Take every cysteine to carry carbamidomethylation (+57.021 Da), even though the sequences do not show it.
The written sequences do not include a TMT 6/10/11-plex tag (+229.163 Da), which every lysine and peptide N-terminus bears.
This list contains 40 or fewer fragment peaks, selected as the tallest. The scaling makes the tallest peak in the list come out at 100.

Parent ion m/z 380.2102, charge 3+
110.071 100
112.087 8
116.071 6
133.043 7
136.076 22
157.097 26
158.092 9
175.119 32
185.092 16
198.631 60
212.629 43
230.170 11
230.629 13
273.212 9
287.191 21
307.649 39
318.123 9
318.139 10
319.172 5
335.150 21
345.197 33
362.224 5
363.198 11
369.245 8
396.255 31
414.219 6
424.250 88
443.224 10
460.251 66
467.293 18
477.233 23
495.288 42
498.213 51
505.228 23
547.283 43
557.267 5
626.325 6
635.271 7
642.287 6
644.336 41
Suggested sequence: GHAPSPSTR
Conf.: high
PTMs: only the fixed ones; Formula: C45[13C]4H80N15[15N]O15; Calculated mass: 1137.6094 Da; Matched intensity: 64%; Order not fixed by the main ion series: S7-T8
What each peak is:
110.071 100 imm. H
112.087 8 imm. R-NH3
116.071 6 ?
133.043 7 ?
136.076 22 ?
157.097 26 int PS-CO
158.092 9 y1-NH3+
175.119 32 y1+
185.092 16 int PS
198.631 60 ?
212.629 43 b2++
230.170 11 cleaved tag
230.629 13 y4++
273.212 9 ?
287.191 21 b1+
307.649 39 ?
318.123 9 ?
318.139 10 ?
319.172 5 ?
335.150 21 ?
345.197 33 ?
362.224 5 ?
363.198 11 y3+
369.245 8 ?
396.255 31 a2+
414.219 6 ?
424.250 88 b2+
443.224 10 y4-NH3+
460.251 66 y4+
467.293 18 a3+
477.233 23 ?
495.288 42 b3+
498.213 51 ?
505.228 23 ?
547.283 43 y5+
557.267 5 ?
626.325 6 y6-H2O+
635.271 7 ?
642.287 6 ?
644.336 41 y6+

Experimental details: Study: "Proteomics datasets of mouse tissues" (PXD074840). Organism: Mus musculus. Conditions of this sample: strain: C57BL/6N; sex: male and female mixed in TMT set. Enzyme used for proteolysis: trypsin. MS2 spectra: HCD, acquired on Orbitrap Exploris 240.